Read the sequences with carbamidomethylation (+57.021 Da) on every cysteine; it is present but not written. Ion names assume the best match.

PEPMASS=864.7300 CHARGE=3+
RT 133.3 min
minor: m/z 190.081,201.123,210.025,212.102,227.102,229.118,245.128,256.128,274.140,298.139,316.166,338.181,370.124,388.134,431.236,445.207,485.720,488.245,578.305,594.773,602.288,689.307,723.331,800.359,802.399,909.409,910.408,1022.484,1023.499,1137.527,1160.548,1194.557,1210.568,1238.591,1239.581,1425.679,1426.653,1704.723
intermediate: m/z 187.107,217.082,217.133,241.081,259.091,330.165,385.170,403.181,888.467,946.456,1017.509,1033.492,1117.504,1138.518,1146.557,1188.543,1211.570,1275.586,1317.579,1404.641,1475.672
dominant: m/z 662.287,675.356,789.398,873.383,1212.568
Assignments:
- 873.38: b7
- 675.36: y6
- 789.40: y7
- 662.29: b5
- 888.47: y8
- 1188.54: b10
- 1146.56: y10
- 1017.51: y9
- 1117.50: b9
- 217.13: internal PF-CO
- 1317.58: b11
- 259.09: internal EE
- 1404.64: y12
- 1475.67: y13
- 1275.59: y11
- 241.08: internal EE-H2O
- 445.21: internal PFAE
- 431.24: y4
- 1704.72: b14
- 245.13: internal PF
- 316.17: internal PFA
- 578.31: y5
- 388.13: internal EEE
- 485.72: b8^2+
- 370.12: internal EEE-H2O
- 594.77: b10^2+
- 212.10: internal PN
- 201.12: internal EV-CO
- 338.18: y6^2+
- 229.12: internal EV
- 1160.55: a10
Best match: (ac)-ANRYDPNPFAEEEEVNPFANAR - confident, 99%
Modifications: acetylation on the N-terminus | Monoisotopic mass: 2591.1677 Da | Precursor error: +0.2 ppm | Matched intensity: 62% | Backbone bonds with an ion: 13 of 21 | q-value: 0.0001 | Residues whose order the peaks leave open: A1-D5, P6-N7, A19-R22

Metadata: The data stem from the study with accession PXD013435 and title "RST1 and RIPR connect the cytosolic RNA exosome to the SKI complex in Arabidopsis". The sample material stems from Arabidopsis thaliana. Sample conditions: strain: Col-0; material: flower buds. Digestion was done with trypsin. What were the spectra measured on? Q Exactive.